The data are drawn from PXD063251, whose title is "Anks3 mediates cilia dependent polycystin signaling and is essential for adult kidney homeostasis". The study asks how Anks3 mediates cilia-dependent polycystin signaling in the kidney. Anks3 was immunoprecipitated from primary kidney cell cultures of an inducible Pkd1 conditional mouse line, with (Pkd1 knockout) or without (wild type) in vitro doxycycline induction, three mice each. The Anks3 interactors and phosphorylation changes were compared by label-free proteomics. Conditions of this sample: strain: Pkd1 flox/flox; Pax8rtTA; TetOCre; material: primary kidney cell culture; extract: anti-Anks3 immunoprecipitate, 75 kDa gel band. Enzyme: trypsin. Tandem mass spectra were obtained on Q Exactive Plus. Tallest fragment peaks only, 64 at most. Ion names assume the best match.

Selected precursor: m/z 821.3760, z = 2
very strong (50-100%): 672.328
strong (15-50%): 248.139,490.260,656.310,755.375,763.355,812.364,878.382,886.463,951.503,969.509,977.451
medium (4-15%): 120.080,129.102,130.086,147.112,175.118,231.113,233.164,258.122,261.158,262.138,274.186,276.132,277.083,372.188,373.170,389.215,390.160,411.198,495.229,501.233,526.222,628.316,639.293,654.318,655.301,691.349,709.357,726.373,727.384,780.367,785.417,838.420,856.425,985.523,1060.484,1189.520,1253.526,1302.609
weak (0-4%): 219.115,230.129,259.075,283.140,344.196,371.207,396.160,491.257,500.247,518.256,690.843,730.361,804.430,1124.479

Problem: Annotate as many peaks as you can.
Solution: 120.08 = immonium F, 175.12 = y1, 248.14 = a2, 258.12 = b2-18, 274.19 = y2, 276.13 = b2, 371.21 = b3-18, 372.19 = b3-17, 373.17 = internal VN[Deamidated]GT, 389.22 = b3, 490.26 = y4, 500.25 = b4-18, 501.23 = b4-17, 518.26 = b4, 763.36 = y7, 812.36 = precursor-18^2, 878.38 = y8, 977.45 = y9, 1060.48 = y10-64, 1124.48 = y10, 1189.52 = y11-64, 1253.53 = y11, 1302.61 = y12-64

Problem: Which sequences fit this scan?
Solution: QFIEM[Oxidation]VN[Deamidated]GTDSEVR
P(correct): 99%

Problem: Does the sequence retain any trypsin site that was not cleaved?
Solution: No missed cleavages.

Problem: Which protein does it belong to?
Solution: Ran-binding protein 9 (Ranbp9, P69566), residues 373 to 386.

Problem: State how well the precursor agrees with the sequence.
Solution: The mass error is +1.4 ppm, as the calculated m/z is 821.3749.